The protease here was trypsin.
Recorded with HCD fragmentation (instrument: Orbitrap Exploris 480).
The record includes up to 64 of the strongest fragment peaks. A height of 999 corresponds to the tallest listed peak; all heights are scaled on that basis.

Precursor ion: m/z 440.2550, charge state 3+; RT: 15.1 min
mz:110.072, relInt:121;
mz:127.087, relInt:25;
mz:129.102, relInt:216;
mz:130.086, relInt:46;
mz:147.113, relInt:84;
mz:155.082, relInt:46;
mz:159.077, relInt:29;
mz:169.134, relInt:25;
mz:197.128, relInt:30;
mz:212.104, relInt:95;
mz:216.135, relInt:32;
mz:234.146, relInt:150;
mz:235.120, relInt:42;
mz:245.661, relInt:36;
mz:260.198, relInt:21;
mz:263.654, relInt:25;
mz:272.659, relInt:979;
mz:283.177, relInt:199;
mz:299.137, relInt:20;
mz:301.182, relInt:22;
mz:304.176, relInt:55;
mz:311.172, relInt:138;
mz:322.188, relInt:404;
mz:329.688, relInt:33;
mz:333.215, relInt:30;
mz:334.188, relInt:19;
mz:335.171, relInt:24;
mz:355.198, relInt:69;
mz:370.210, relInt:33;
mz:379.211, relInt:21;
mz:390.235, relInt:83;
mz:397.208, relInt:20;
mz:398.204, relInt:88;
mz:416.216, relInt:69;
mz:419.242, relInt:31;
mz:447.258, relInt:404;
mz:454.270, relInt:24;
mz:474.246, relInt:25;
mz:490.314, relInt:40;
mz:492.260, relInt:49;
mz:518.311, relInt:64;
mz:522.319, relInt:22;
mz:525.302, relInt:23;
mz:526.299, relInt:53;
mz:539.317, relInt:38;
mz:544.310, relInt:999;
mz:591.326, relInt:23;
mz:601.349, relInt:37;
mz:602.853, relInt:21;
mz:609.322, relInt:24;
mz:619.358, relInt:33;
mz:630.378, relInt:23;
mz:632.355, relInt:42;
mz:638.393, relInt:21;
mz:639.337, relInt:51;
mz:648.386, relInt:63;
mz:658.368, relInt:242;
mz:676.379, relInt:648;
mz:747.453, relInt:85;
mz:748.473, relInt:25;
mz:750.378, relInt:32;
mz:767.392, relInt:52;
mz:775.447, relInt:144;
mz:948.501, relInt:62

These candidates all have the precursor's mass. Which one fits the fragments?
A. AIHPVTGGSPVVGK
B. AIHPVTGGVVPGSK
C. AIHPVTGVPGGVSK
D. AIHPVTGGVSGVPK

C

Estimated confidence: 0.99
Ion assignments:
ion	m/z
Imm-H	110.072
int(PG-CO)	127.087
y1-H2O	129.102
y1-NH3	130.086
y1	147.113
int(PG)	155.082
int(TG)	159.077
int(PV-CO)	169.134
int(PV)	197.128
int(PGG)	212.104
y2-H2O	216.135
y2	234.146
int(HP)	235.120
y6-H2O^2	263.654
y6^2	272.659
b3-H2O	304.176
int(GVPG)	311.172
b3	322.188
b7-H2O^2	329.688
y3	333.215
int(HPV)	334.188
int(PVTG)	355.198
y4	390.235
int(PGGVS)	398.204
b4	419.242
y5	447.258
int(PVTGV)	454.270
a5	490.314
b5	518.311
y6-H2O	526.299
y6	544.310
b6-H2O	601.349
b6	619.358
a7	648.386
b7-H2O	658.368
b7	676.379
a8	747.453
b8	775.447